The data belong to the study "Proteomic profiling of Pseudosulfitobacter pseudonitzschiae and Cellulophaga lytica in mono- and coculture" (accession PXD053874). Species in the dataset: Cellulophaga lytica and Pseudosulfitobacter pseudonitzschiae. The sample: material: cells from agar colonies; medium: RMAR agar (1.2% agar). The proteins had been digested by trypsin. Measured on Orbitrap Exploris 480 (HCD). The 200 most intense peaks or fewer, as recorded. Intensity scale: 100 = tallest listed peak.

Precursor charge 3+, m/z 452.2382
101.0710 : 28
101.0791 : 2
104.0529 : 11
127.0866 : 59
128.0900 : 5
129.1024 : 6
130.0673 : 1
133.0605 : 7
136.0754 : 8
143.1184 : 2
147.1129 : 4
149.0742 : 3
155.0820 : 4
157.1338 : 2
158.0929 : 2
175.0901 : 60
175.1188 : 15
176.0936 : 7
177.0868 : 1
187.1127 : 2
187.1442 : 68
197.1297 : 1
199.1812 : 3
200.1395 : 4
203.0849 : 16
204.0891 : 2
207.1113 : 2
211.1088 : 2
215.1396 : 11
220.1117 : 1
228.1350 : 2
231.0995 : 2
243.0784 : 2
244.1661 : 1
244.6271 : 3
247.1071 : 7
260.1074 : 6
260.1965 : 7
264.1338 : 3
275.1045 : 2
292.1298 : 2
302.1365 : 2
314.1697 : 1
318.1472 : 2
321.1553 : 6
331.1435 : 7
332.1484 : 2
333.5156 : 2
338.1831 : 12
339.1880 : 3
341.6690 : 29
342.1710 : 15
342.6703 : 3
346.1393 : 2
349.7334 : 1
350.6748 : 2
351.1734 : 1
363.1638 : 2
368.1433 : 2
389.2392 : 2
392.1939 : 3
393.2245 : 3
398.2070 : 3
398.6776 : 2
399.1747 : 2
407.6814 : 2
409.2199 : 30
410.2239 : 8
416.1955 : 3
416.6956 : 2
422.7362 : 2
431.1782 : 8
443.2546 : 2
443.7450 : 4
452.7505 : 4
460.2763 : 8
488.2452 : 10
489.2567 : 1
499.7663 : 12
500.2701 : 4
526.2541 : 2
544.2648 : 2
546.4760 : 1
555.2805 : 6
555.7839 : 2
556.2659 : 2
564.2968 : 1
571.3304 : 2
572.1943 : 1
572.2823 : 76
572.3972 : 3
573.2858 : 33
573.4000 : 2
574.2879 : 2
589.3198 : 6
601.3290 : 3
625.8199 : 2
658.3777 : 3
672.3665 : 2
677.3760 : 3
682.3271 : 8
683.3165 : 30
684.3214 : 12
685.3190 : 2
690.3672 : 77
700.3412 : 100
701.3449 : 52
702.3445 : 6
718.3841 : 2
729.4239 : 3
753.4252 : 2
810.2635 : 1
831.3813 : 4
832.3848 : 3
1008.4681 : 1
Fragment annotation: 175.1188 y1; 488.2452 y4; 244.6271 y4++; 601.3290 y5; 729.4239 y6; 499.7663 y9++; 333.5156 y9+++; 228.1350 b2; 158.0929 y1-NH3; 555.2805 y10-H2O++; 211.1088 b2-NH3; 200.1395 a2; 500.2701 y9++ iso1; 555.7839 y10-H2O++ iso1
Proposed sequence: NLEPGDKLPSER 90%
PTMs: none | Formula: C57H95N17O21 | Theoretical neutral mass: 1353.6888 Da | From protein: GntR domain protein (Celly_0300, F0RHM6) | Location: 30-41 | Organism: Cellulophaga lytica | Neutral mass: 1353.693 Da
Probable co-eluting peptide: AMQYAYR/2 at m/z 451.71, with 203.0849 b2; 331.1435 b3; 338.1831 y2; 409.2199 y3; 572.2823 y4; 700.3412 y5; 831.3813 y6